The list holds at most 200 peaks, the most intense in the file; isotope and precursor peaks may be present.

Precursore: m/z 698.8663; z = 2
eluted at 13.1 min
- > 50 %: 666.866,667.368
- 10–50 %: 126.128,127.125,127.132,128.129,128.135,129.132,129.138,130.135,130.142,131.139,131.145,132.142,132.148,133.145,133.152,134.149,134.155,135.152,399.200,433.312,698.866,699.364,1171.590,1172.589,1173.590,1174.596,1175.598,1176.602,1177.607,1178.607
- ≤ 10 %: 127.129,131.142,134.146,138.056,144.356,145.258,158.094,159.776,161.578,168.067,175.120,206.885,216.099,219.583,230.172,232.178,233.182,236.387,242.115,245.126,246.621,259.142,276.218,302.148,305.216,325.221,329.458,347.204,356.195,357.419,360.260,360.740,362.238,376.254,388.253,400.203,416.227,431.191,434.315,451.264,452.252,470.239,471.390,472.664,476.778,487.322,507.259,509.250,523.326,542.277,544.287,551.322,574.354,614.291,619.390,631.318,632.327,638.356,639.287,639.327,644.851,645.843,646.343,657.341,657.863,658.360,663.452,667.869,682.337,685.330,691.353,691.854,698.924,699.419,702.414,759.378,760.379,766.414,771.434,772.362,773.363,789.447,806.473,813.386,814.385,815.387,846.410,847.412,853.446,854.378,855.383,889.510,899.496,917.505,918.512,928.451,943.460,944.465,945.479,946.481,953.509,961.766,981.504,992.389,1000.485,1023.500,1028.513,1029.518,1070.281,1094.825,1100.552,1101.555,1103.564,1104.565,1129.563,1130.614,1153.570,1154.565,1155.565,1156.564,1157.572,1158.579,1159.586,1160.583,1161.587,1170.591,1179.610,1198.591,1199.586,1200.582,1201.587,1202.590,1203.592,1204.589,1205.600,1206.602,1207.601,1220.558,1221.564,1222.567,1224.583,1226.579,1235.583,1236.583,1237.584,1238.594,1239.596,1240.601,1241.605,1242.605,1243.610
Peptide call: (tmtpro)-M(ox)VSQSQPGSR
Confidence in the match: 90%
Competing matches: none
Monoisotopic mass: 1395.7101 Da; Intensity explained: 56%; From protein: CLIP-associating protein 2 (Clasp2, Q8BRT1); Position in protein: 457-466; Stretches of unproven order: P7-S9
Fragment annotation:
reporter ion	126.128
reporter ion	127.125
reporter ion	127.129
reporter ion	127.132
reporter ion	128.129
reporter ion	128.135
reporter ion	129.132
reporter ion	129.138
reporter ion	130.135
reporter ion	130.142
reporter ion	131.139
reporter ion	131.142
reporter ion	131.145
reporter ion	132.142
reporter ion	132.148
reporter ion	133.145
reporter ion	133.152
reporter ion	134.146
reporter ion	134.149
reporter ion	134.155
reporter ion	135.152
y1-17	158.094
y1	175.120
y2-17	245.126
y3-17	302.148
tag ion	305.216
y4-17	399.200
y4-17 M+1	400.203
y4	416.227
b1	452.252
b2-64	487.322
a2	523.326
y5	544.287
b2	551.322
b3-64	574.354
y6-17	614.291
y6	631.318
y6 M+1	632.327
b3	638.356
precursor-64^2	666.866
precursor-64^2 M+1	667.368
precursor-64^2 M+2	667.869
precursor^2	698.866
b4-64	702.414
y7	759.378
y7 M+1	760.379
b4	766.414
b5-64	789.447
y8	846.410
y8 M+1	847.412
b5	853.446
b6-64	917.505
b6-64 M+1	918.512
y9-17	928.451
y9	945.479
y9 M+1	946.481
a6	953.509
b6	981.504

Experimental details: The sample is from Mus musculus. Recorded for this sample: run type: fraction series; material: hippocampus; fraction: 40. Proteolytic enzyme: trypsin. Fragment spectra were generated by HCD and measured on Orbitrap Exploris 480.